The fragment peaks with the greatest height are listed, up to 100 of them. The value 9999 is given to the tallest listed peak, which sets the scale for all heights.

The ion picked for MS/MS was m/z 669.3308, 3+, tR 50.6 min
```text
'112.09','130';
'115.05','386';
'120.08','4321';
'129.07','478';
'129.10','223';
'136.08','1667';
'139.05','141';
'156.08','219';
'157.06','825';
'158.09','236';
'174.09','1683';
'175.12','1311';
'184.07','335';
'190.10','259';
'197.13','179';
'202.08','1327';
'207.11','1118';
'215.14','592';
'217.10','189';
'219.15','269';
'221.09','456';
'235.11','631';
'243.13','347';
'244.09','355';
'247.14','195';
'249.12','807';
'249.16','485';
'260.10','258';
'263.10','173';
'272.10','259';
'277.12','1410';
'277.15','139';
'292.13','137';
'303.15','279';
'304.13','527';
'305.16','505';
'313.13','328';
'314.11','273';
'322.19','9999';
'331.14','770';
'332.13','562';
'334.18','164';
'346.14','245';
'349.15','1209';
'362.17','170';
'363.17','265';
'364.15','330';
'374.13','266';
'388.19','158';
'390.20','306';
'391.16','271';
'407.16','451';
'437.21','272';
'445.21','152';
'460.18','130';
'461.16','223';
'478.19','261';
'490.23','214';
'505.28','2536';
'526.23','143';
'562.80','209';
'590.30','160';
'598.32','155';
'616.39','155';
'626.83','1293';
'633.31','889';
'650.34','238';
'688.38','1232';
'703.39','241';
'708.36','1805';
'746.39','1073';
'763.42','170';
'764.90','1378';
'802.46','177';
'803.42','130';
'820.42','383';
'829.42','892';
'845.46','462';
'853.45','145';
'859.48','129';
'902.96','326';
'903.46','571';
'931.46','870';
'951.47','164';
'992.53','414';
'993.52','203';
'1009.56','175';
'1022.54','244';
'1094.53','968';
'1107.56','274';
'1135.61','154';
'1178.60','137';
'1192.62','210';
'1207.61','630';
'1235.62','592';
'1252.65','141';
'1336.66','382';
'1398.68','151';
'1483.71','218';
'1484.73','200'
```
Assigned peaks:
175.12	y1 +R
322.19	y2 +F
437.21	y3 +D
650.34	y5 +GR
763.42	y6 +L
1009.56	y8 +FV
505.28	y8^2
562.80	y9^2 +D
598.32	y10^2 +A
1252.65	y11 +G
626.83	y11^2
708.36	y12^2 +Y
764.90	y13^2 +L
829.42	y14^2 +E
902.96	y15^2 +F
202.08	b2 +NS
349.15	b3 +F
478.19	b4 +E
158.09	y1-17
305.16	y2-17
633.31	y5-17
746.39	y6-17
845.46	y7-17
992.53	y8-17
1107.56	y9-17
1178.60	y10-17
1235.62	y11-17
1398.68	y12-17
820.42	y14-18^2
184.07	b2-18
331.14	b3-18
332.13	b3-17
460.18	b4-18
461.16	b4-17
174.09	a2
129.07	int. GA
207.11	int. SF-28
215.14	int. EL-28
217.10	int. SF-18
219.15	int. FV-28
221.09	int. YG
235.11	int. SF
243.13	int. EL
244.09	int. GAD
247.14	int. FV
249.12	int. FE-28
249.16	int. LY-28
263.10	int. DF
277.12	int. FE
277.15	int. LY
292.13	int. YGA
334.18	int. LYG
346.14	int. SFE-18
362.17	int. DFV
364.15	int. SFE
390.20	int. FEL
391.16	int. GADF
407.16	int. YGAD
112.09	R-17 immonium
120.08	F immonium
136.08	Y immonium
903.46	y15^2 isotope
Peptide: NSFELYGADFVLGRDFR (0.99)
Modifications: none | Elemental formula: C92H132N24O27 | Calculated mass: 2004.9694 Da | Precursor mass error: +0.6 ppm | Explained intensity: 80% | Observed mass: 2004.971 Da

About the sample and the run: Sample details: run type: standard. The peptide ions were fragmented by HCD. The peptides are synthetic standards.